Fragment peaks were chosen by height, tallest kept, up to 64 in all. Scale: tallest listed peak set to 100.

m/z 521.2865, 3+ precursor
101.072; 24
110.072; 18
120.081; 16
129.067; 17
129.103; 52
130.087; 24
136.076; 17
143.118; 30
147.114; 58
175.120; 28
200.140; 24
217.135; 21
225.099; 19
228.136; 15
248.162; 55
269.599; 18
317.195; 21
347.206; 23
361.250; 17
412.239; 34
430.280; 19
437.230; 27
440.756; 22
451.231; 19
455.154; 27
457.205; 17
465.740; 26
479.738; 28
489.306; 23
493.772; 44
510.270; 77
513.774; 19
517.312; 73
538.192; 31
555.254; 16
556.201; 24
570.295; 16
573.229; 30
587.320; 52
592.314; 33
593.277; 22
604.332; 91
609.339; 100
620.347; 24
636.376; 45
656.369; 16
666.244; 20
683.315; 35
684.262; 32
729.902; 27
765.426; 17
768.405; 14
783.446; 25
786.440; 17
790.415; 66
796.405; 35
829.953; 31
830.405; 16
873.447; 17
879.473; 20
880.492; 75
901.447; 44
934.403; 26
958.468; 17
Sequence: AGDNVLINGVVYTAR - secure, 99%
Source protein: Fumarate hydratase (DEACI_0124, A0A8S0W1L4) | Measured neutral mass: 1560.838 Da | Stretches of unproven order: A1-G2, D3-V5, G9-V10, T13-A14
Peaks accounted for:
175.120 → y1
347.206 → y3
510.270 → y4
609.339 → y5
765.426 → y7
879.473 → y8
129.067 → b2
457.205 → b5
570.295 → b6
592.314 → y5-NH3
101.072 → a2
136.076 → Y immonium
Likely co-fragmented peptide: HSDDTQPFSALAFK (3+), giving y1 147.114, b2 225.099, b4 455.154, b5 556.201, y6 636.376, b6 684.262, y7 783.446

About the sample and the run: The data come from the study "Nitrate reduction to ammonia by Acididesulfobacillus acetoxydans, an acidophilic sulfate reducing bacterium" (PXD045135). The sample was obtained from Acididesulfobacillus acetoxydans. Digestion protease: trypsin. Peptides were fragmented with HCD and the spectra were recorded on Orbitrap Exploris 480.